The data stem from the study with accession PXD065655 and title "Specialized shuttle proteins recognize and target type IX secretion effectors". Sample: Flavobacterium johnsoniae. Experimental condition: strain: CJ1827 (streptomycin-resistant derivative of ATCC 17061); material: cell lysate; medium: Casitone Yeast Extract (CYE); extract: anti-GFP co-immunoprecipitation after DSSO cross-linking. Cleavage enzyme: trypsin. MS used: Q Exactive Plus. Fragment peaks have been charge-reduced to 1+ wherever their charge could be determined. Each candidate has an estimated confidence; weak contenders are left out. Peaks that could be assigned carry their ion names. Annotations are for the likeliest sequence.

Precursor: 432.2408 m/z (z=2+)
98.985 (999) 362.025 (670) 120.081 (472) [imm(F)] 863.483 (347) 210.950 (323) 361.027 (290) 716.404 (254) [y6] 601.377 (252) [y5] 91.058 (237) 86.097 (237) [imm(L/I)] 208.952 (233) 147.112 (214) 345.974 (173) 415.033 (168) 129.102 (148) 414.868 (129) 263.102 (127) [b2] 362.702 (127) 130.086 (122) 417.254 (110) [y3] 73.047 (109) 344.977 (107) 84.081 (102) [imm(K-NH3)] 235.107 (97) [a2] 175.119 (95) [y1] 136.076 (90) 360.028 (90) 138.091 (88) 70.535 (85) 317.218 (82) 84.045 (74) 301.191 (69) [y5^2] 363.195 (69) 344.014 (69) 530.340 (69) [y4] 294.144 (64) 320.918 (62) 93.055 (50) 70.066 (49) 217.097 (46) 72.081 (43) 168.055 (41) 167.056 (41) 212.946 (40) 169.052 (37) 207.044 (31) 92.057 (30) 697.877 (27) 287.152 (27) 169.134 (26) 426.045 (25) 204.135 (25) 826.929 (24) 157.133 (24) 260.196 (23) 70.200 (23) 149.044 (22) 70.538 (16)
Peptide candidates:
- FDAINKR (98%)
PTMs: none
Chemical formula: C38H62N12O11
Calculated mass: 862.4661 Da
Error: +1.1 ppm
Bond coverage: 5 of 6
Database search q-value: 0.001
Precursor neutral mass: 862.467 Da